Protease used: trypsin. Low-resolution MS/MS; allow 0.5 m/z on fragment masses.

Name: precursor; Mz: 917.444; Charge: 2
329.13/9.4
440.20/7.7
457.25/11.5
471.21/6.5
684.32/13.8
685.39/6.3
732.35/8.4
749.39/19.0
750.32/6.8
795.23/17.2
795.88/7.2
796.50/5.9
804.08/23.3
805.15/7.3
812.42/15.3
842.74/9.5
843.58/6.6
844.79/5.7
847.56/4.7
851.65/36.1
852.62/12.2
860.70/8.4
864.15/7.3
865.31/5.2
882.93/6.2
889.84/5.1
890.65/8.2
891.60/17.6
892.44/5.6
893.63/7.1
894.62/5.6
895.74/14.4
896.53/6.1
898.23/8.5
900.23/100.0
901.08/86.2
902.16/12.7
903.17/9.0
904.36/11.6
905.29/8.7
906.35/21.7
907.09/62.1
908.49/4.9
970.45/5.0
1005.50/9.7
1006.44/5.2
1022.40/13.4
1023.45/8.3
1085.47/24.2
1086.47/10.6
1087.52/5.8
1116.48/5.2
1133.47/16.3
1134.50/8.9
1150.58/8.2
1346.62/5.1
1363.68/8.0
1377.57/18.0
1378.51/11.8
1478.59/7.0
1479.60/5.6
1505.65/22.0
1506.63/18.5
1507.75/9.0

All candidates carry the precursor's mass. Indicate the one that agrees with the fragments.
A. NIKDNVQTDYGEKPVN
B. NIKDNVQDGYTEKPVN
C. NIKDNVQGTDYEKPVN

The answer is C, NIKDNVQGTDYEKPVN. b and y ions with a match: 14 for A, 15 for B and 18 for C.

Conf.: 0.90
What each peak is:
* 329.13 = y(3)+
* 440.20 = y(4)-NH3+
* 457.25 = y(4)+
* 471.21 = b(4)+
* 684.32 = b(6)+
* 685.39 = b(6)+ isotope
* 732.35 = y(6)-NH3+
* 749.39 = y(6)+
* 750.32 = y(6)+ isotope
* 804.08 = y(14)++
* 812.42 = b(7)+
* 851.65 = b(15)++ or y(15)-H2O++
* 860.70 = y(15)++
* 908.49 = p-H2O++
* 970.45 = b(9)+
* 1005.50 = y(9)-NH3+
* 1006.44 = y(9)-NH3+ isotope
* 1022.40 = y(9)+
* 1023.45 = y(9)+ isotope
* 1085.47 = b(10)+
* 1086.47 = b(10)+ isotope
* 1133.47 = y(10)-NH3+
* 1134.50 = y(10)-NH3+ isotope
* 1150.58 = y(10)+
* 1346.62 = y(12)-NH3+
* 1363.68 = y(12)+
* 1377.57 = b(12)+
* 1378.51 = b(12)+ isotope
* 1478.59 = y(13)+
* 1479.60 = y(13)+ isotope
* 1505.65 = b(13)+
* 1506.63 = b(13)+ isotope